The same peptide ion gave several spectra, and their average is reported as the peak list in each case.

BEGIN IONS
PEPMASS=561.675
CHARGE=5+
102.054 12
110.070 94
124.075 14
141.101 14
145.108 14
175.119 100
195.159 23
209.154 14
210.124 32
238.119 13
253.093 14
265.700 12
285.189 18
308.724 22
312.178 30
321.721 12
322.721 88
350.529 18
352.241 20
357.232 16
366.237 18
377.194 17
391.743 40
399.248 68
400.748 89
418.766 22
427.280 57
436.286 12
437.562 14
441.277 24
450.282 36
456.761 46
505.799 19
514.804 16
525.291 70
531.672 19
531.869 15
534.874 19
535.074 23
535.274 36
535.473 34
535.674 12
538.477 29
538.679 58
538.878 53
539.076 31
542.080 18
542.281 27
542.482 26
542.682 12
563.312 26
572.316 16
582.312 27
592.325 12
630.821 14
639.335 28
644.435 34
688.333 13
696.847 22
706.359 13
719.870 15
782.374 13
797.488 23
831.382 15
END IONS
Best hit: (itraq4)-K(itraq4)LNSS(ph)VEDGNDNNHDK(itraq4)NVHR
Certainty: medium, 65%
Other contenders: (itraq4)-K(itraq4)LNS(ph)SVEDGNDNNHDK(itraq4)NVHR [very low, 35%]
Marked peaks, taking the likeliest candidate: 175.119 (y(1)), 312.178 (y(2)), 525.291 (y(4)), 797.488 (y(5)), 399.248 (y(5)²⁺), 456.761 (y(6)²⁺), 350.529 (y(7)³⁺), 582.312 (y(8)²⁺), 639.335 (y(9)²⁺), 696.847 (y(10)²⁺), 782.374 (y(12)²⁺), 209.154 (b(1)²⁺), 265.700 (b(2)²⁺), 644.435 (b(3)), 322.721 (b(3)²⁺), 366.237 (b(4)²⁺), 630.821 (y(9)-NH3²⁺), 688.333 (y(10)-NH3²⁺), 831.382 (y(13)-NH3²⁺), 357.232 (b(4)-H2O²⁺), 400.748 (b(5)-H3PO4²⁺), 450.282 (b(6)-H3PO4²⁺), 514.804 (b(7)-H3PO4²⁺), 572.316 (b(8)-H3PO4²⁺), 542.080 (p-H3PO4⁵⁺), 253.093 (HD internal), 102.054 (Imm-E), 110.070 (Imm-H), 145.108 (intact tag), 542.281 (p-H3PO4⁵⁺+i), 542.482 (p-H3PO4⁵⁺+2i), 542.682 (p-H3PO4⁵⁺+3i)

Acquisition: Taxonomy: Plasmodium falciparum. Fragmentation mode: HCD.